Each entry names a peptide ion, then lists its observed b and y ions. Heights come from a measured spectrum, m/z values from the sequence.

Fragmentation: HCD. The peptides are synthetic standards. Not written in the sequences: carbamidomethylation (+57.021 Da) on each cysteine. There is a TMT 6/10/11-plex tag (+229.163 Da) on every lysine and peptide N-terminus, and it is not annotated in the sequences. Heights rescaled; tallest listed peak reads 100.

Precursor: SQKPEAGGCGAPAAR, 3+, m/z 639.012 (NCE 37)
175.119 [58] <y1>
246.156 [4] <y2>
317.202 [13] <b1>
401.763 [62] <b3++>
414.246 [24] <y4>
445.261 [17] <b2>
485.283 [6] <y5>
514.811 [72] <b5++>
542.305 [13] <y6>
550.329 [27] <b6++>
557.259 [3] <y12++>
578.840 [16] <b7++>
607.351 [13] <b8++>
687.366 [17] <b9++>
702.335 [6] <y7>
715.877 [78] <b10++>
735.888 [18] <y13++>
751.395 [100] <b11++>
759.357 [8] <y8>
799.917 [20] <y14++>
802.519 [6] <b3>
816.378 [32] <y9>
835.440 [24] <b13++>
870.959 [30] <b14++>
887.415 [47] <y10>
1016.458 [9] <y11>
1113.511 [81] <y12>

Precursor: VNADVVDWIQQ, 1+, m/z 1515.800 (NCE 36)
329.239 [13] <b1>
443.282 [14] <b2>
514.319 [7] <b3>
629.346 [100] <b4>
728.414 [29] <b5>
827.482 [15] <b6>
942.509 [86] <b7>
1128.589 [10] <b8>
1241.673 [3] <b9>

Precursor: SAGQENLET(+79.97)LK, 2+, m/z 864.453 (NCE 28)
317.202 [25] <b1>
376.276 [100] <y1>
388.239 [21] <b2>
445.261 [8] <b3>
489.360 [79] <y2>
573.319 [18] <b4>
702.362 [26] <b5>
816.405 [28] <b6>
929.489 [26] <b7>
1058.532 [28] <b8>

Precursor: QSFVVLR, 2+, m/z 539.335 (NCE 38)
175.119 [100] <y1>
288.203 [8] <y2>
358.229 [22] <b1>
387.271 [5] <y3>
445.261 [16] <b2>
486.340 [5] <y4>
592.329 [51] <b3>
633.408 [5] <y5>
691.398 [77] <b4>
720.440 [22] <y6>
790.466 [46] <b5>
903.550 [11] <b6>

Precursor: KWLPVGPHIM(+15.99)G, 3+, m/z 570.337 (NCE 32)
223.075 [11] <y2>
294.218 [5] <b1++>
336.159 [9] <y3>
387.257 [11] <b2++>
443.799 [41] <b3++>
473.218 [2] <y4>
492.326 [3] <b4++>
541.860 [13] <b5++>
570.371 [100] <b6++>
587.428 [1] <b1>
618.897 [6] <b7++>
627.292 [2] <y6>
687.427 [23] <b8++>
743.969 [1] <b9++>
823.413 [5] <y8>
886.591 [3] <b3>
1082.713 [1] <b5>
1139.734 [1] <b6>

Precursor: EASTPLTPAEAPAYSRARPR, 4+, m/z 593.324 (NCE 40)
175.119 [10] <y1>
272.172 [11] <y2>
326.186 [4] <y8+++>
358.537 [2] <y9+++>
359.213 [12] <b1>
428.273 [1] <y3>
430.250 [13] <b2>
481.260 [4] <y13+++>
488.775 [1] <y8++>
517.282 [27] <b3>
537.302 [13] <y9++>
572.820 [22] <y10++>
618.330 [100] <b4>
637.342 [17] <y11++>
671.361 [4] <y19+++>
672.860 [27] <y12++>
700.374 [14] <b18+++>
715.382 [3] <b5>
721.387 [45] <y13++>
771.910 [8] <y14++>
828.466 [25] <b6>
876.979 [1] <y16++>
929.514 [5] <b7>
1073.596 [2] <y9>

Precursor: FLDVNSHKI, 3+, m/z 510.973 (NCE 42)
313.713 [11] <y3++>
357.229 [3] <y4++>
377.239 [24] <b1>
414.250 [1] <y5++>
489.360 [54] <y2>
490.323 [12] <b2>
521.298 [1] <y7++>
605.350 [100] <b3>
626.419 [11] <y3>
704.418 [19] <b4>
713.451 [7] <y4>
818.461 [14] <b5>
827.494 [3] <y5>
905.493 [6] <b6>